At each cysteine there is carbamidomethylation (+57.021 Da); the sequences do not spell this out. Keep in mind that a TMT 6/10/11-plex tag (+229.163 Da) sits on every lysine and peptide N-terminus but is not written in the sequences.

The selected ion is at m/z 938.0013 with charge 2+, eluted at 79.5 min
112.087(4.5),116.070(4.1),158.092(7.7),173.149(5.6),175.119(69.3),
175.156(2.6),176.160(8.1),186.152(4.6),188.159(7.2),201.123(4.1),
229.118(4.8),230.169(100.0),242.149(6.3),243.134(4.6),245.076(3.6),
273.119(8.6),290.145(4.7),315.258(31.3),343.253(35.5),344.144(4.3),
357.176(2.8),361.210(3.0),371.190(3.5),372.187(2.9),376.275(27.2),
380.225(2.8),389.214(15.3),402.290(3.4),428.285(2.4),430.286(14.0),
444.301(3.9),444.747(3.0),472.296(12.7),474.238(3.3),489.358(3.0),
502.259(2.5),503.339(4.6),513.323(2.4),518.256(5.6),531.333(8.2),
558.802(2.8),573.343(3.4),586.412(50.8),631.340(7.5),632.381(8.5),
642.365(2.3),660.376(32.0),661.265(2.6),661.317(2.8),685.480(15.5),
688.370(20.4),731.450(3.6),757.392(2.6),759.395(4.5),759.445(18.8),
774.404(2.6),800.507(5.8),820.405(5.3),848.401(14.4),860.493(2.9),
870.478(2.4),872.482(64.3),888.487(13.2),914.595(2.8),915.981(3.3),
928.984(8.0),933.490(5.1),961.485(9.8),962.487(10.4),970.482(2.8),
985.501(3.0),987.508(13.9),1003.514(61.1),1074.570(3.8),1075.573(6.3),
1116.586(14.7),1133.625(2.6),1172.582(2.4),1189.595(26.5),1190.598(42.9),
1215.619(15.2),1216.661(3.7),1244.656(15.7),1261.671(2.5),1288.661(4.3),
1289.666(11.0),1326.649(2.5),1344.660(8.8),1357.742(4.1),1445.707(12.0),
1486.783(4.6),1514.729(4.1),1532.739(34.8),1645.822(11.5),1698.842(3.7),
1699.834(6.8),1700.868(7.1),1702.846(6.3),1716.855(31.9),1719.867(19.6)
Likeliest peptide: LSTEVEDLQLEVDR, 99%
Modified residues: only the fixed ones; Mass error: +2.4 ppm; Residues whose order the peaks leave open: none
Explained peaks: 112.087 -> imm R-NH3, 158.092 -> y1-NH3, 175.119 -> y1, 201.123 -> int EV-CO, 229.118 -> int EV, 230.169 -> cleaved tag, 242.149 -> int LQ, 243.134 -> int LE, 245.076 -> int ED, 273.119 -> y2-NH3, 290.145 -> y2, 315.258 -> a1, 343.253 -> b1, 344.144 -> int VED, 357.176 -> int DLQ, 371.190 -> int QLE, 372.187 -> y3-NH3, 389.214 -> y3, 402.290 -> a2, 430.286 -> b2, 503.339 -> a3, 513.323 -> b3-H2O, 518.256 -> y4, 531.333 -> b3, 631.340 -> y5, 632.381 -> a4, 642.365 -> b4-H2O, 660.376 -> b4, 731.450 -> a5, 759.395 -> y6, 759.445 -> b5, 860.493 -> a6, 870.478 -> b6-H2O, 872.482 -> y7, 888.487 -> b6, 928.984 -> prec-H2O²⁺, 970.482 -> y8-NH3, 985.501 -> b7-H2O, 987.508 -> y8, 1003.514 -> b7, 1116.586 -> b8, 1215.619 -> y10, 1216.661 -> a9, 1244.656 -> b9, 1326.649 -> y11-H2O, 1344.660 -> y11, 1357.742 -> b10, 1445.707 -> y12, 1486.783 -> b11, 1514.729 -> y13-H2O, 1532.739 -> y13, 1700.868 -> b13

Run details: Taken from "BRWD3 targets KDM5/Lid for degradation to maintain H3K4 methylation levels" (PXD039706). organism=Drosophila melanogaster. Cleavage enzyme: trypsin. Fragmentation: HCD; instrument: Orbitrap Fusion.